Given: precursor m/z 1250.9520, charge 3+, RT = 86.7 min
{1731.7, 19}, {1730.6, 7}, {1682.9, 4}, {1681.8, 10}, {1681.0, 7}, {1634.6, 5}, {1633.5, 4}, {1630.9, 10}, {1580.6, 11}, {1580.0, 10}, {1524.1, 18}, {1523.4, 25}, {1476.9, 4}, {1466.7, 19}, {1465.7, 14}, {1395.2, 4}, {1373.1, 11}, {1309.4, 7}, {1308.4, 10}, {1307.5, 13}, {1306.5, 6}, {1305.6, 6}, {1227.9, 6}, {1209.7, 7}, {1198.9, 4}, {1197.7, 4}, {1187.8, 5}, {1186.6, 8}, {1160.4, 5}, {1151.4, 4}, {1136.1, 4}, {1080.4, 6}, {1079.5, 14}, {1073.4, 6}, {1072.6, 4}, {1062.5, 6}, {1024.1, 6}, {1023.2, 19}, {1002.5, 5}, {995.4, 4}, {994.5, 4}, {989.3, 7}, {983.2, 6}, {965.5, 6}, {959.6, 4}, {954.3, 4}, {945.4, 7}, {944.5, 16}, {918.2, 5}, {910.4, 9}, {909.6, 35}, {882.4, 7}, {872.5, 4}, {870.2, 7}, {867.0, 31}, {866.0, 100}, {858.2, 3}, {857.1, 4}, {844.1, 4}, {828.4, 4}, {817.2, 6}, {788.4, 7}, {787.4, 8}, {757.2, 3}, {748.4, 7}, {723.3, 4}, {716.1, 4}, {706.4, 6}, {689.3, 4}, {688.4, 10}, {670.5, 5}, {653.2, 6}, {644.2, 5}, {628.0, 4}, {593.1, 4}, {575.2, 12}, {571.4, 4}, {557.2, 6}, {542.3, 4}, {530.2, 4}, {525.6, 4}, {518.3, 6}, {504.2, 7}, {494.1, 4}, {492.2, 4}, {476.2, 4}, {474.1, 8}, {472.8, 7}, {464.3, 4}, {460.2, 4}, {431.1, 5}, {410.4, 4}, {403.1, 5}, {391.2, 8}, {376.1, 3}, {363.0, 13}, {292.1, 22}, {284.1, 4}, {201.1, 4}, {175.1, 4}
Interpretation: AGYVTTLDGEEGSVTIIGAVSPPGGDFSEPVTENTKR [99%]
Calculated monoisotopic mass: 3749.8272 Da
Precursor error: +1.9 ppm
Bond coverage: 20 of 36
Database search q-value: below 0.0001
From protein: V-type ATP synthase alpha chain (atpA, D6GT63)
Protein positions: 371-407
Organism: Filifactor alocis
Measured neutral mass: 3749.834 Da
Order taken from the database: A1-Y3, G9-E10, E11-V14, A19-S21, P22-D26, P30-V31, T32-E33, N34-K36
Marked peaks: {"y1 +R": 175.1, "y4 +NTK": 518.3, "y6 +TE": 748.4, "y8 +PV": 944.5, "y9 +E": 1073.4, "y10 +S": 1160.4, "y11 +F": 1307.5, "y16^2": 866.0, "y19^2 +AVS": 994.5, "y20^2 +G": 1023.2, "y21^2 +I": 1079.5, "y22^2 +I": 1136.1, "y23^2 +T": 1186.6, "y27^2": 1373.1, "y29^2 +GE": 1465.7, "y30^2 +D": 1523.4, "y31^2 +L": 1580.0, "y33^2 +TT": 1681.0, "b3 +AGY": 292.1, "b4 +V": 391.2, "b5 +T": 492.2, "b7 +TL": 706.4, "b18^2": 882.4, "b6-18": 575.2, "b7-18": 688.4, "a4": 363.0, "b7-18+i": 689.3, "y8+i": 945.4}

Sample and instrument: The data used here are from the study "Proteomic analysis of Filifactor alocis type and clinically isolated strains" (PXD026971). Organism of origin: Filifactor alocis. Experimental condition: material: cells; medium: fastidious anaerobe agar; time: 3 days; extract: tryptic digest (PreOmics iST). Digestion of the proteins employed trypsin. Spectra were acquired by HCD fragmentation; the instrument was Orbitrap Fusion. Fragments were measured at unit resolution, so match them within 0.5 m/z.